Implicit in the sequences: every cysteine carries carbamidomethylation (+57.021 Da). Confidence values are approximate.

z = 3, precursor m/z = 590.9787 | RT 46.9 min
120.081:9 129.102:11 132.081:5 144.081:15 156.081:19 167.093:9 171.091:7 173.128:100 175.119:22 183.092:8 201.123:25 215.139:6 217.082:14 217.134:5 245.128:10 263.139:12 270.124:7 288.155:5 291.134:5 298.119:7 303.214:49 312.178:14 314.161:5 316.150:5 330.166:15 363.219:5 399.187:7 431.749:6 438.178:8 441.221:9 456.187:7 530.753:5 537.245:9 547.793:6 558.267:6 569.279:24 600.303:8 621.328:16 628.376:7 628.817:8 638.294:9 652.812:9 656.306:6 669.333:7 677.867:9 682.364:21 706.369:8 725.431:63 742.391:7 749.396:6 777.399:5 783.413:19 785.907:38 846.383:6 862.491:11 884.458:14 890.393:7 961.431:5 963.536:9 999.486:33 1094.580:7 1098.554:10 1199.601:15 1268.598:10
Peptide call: SLSELFMTHPPLDKR
Match confidence: almost certain
Calculated monoisotopic mass: 1769.9134 Da
Share of listed intensity explained: 51%
Bonds covered: 11 of 14
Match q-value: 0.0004
From protein: Protease HtpX (htpX, P65813)
Species: Escherichia coli
Neutral mass: 1769.914 Da
Fragment matches:
a2 173.128
y6 725.431
y2 303.214
y13^2 785.907
b2 201.123
y1 175.119
y10^2 621.328
internal LSE 330.166
internal SE 217.082
y7 862.491
y11^2 677.867
y8 963.536
Imm-F 120.081
y5 628.376
y12^2 742.391
y9 1094.580
b4-H2O 399.187
y9^2 547.793
y7^2 431.749
b3 288.155
y13-NH3^2 777.399
y6^2 363.219

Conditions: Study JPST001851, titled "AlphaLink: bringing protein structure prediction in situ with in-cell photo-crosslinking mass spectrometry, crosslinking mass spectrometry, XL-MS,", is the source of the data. The sample analysed here came from Escherichia coli. Experimental condition: run type: fraction series; strain: K12; material: cells; treatment: photo-leucine labelling and in-cell UV crosslinking; dose: 0.75 mM photo-leucine; time: 22 h growth; medium: M9 minimal medium with 0.2% glucose; extract: membrane fraction, crosslinked peptides enriched by SCX and SEC; fraction: SCX20_SEC10. The protease here was trypsin. Acquired on Orbitrap Fusion Lumos.